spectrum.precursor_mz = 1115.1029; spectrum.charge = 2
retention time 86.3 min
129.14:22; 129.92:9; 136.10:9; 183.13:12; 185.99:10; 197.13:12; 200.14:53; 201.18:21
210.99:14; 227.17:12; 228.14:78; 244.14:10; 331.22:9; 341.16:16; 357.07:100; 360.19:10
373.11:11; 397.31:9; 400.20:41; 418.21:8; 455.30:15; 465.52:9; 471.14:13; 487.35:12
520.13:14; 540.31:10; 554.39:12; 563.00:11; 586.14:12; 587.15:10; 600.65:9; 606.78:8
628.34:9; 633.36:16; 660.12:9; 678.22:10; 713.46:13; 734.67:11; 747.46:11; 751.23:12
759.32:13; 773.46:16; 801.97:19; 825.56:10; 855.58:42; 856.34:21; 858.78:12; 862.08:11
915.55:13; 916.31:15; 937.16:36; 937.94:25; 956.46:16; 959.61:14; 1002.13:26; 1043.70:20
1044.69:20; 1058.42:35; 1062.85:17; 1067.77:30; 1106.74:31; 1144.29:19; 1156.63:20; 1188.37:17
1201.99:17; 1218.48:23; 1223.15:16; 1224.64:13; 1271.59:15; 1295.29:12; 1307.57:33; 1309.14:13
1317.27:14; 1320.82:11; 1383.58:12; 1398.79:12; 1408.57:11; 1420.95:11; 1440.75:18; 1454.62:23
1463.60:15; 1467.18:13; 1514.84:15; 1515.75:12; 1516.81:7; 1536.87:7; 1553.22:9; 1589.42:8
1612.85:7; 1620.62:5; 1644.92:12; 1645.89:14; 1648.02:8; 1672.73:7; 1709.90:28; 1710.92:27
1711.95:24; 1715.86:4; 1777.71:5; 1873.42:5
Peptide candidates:
  NIEYPVDLEISKDLLSPGVK | 0.99
Molecular formula: C101H165N23O33
Calculated monoisotopic mass: 2228.1940 Da
Precursor mass error: -1.2 ppm
What each peak is: 357.07 is b3; 228.14 is b2 or y2-H2O; 200.14 is a2; 855.58 is y16²⁺; 400.20 is y4; 937.16 is y17²⁺; 1058.42 is y19²⁺; 1709.90 is y16; 1710.92 is y16 13C; 129.14 is y1-H2O; 1156.63 is y11; 1043.70 is y10; 956.46 is y9; 210.99 is b2-NH3; 520.13 is b4; 915.55 is b16²⁺; 713.46 is y7; 1398.79 is y13; 1383.58 is b12-H2O; 487.35 is y5; 136.10 is immonium Y

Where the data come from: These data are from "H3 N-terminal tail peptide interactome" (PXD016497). Organism(s): Xenopus laevis. The sample was digested using trypsin. Recorded with HCD fragmentation (instrument: Orbitrap Fusion). Expect fragment mass errors of up to 0.5 m/z.